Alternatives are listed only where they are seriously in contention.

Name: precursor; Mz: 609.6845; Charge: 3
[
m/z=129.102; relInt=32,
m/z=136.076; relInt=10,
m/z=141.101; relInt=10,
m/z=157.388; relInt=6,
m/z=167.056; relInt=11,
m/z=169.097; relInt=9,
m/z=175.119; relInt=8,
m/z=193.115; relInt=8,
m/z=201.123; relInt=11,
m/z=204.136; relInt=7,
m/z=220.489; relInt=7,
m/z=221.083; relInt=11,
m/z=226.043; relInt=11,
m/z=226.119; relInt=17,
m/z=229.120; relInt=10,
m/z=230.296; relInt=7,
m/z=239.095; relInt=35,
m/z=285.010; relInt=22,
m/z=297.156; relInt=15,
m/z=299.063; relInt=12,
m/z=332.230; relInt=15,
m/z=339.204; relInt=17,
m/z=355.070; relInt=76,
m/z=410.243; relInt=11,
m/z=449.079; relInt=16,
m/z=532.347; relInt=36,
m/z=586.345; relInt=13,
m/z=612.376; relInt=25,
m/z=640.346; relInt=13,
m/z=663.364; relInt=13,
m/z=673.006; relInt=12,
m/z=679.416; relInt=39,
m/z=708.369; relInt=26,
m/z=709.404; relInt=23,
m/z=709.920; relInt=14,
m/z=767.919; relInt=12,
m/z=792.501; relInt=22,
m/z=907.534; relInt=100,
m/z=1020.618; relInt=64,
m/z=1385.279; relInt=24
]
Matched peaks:
129.102,y1-H2O
141.101,a2
169.097,b2
201.123,internal SL
204.136,y2
226.119,internal PQ
229.120,internal LD
297.156,b3
332.230,y3
339.204,internal PQL
410.243,b4
532.347,y5
679.416,y6
708.369,b7
709.404,y13²⁺
792.501,y7
907.534,y8
1020.618,y9
Top candidate: APQLPSNVLDLFSLKGK
Estimated confidence: 99%
Alternative assignments: none
PTMs: none
Share of listed intensity explained: 56%
Species: Candida albicans
Measured neutral mass: 1826.032 Da

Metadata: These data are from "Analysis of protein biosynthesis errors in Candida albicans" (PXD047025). Sample species: Candida albicans. Conditions of this sample: strain: T0; genotype: wild type; material: cells; medium: YPD; time: exponential phase (OD 1.0-1.5). Protein digestion was performed with trypsin. The mass spectrometer was Q Exactive.